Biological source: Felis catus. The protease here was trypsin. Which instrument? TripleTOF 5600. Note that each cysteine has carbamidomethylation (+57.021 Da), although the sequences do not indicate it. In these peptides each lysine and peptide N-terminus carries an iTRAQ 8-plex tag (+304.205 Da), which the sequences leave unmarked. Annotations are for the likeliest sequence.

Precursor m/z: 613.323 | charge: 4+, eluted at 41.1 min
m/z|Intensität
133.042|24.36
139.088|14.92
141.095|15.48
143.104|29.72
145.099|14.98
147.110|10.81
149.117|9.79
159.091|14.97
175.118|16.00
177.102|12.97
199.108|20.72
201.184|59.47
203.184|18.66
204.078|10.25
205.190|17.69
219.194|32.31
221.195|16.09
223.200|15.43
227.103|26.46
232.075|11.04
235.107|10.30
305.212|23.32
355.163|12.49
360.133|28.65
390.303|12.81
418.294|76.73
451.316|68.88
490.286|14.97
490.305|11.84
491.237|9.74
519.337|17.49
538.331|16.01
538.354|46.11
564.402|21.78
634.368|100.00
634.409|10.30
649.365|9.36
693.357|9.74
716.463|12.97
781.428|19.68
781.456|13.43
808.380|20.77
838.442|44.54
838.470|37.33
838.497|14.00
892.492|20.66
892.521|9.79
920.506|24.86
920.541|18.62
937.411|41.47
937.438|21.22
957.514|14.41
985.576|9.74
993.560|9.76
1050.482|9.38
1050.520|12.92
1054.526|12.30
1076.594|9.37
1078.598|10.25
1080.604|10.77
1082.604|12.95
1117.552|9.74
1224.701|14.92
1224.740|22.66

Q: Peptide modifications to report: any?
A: No, there is none to report.

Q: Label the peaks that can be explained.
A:
451.32 y1 +K
538.35 y2 +S
892.49 y5 +PEQ
993.56 y6 +T
418.29 b1 +L
519.34 b2 +T
634.37 b3 +D
781.43 b4 +F
838.47 b5 +G
390.30 a1
360.13 int(CAQ)
133.04 immonium C(cam)
305.21 tag ion

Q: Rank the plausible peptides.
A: LTDFGFCAQITPEQSK, very high, 99%

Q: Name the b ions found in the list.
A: b1, b2, b3, b4 and b5.